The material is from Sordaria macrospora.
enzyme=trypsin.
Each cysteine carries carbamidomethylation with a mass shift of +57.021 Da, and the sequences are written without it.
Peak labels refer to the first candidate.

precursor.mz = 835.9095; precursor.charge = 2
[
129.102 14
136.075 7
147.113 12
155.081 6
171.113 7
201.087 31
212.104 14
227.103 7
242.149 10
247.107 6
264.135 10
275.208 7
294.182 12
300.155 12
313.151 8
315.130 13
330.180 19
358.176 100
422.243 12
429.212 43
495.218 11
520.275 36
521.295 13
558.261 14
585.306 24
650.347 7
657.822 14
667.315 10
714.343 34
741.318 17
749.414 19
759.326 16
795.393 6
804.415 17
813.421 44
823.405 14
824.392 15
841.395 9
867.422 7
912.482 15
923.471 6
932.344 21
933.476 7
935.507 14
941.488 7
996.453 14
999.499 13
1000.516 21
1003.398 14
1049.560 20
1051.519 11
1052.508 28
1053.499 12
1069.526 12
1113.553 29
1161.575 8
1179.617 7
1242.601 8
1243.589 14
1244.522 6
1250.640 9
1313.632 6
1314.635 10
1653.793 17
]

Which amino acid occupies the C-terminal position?
The residue is lysine (K).

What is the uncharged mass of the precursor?
1669.804 Da, found by subtracting 1.00728 from the m/z and multiplying the difference by 2.

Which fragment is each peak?
y1 +K = 147.113, y2 +K = 275.208, y3 +M(+15.99) = 422.243, y4 +Y = 585.306, y5 +E = 714.343, y6 +V = 813.421, y7 +V = 912.482, y8 +S = 999.499, y9 +N = 1113.553, y10 +E = 1242.601, y11 +A = 1313.632, b3 +(-17.03)-QFV = 358.176, b4 +A = 429.212, b5 +E = 558.261, b7 +NS = 759.326, y1-H2O = 129.102, y5-CH4SO = 650.347, y6-CH4SO = 749.414, y6-H2O = 795.393, y9-CH4SO = 1049.560, b7-H2O = 741.318, a3 = 330.180, internal VA = 171.113, internal AE = 201.087, internal VAE = 300.155, internal AEN = 315.130, Y immonium = 136.075, y11 isotope = 1314.635

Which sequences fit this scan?
- (-17.03)-QFVAENSVVEYM(+15.99)KK (99%)

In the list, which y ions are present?
y1, y2, y3, y4, y5, y6, y7, y8, y9, y10 and y11.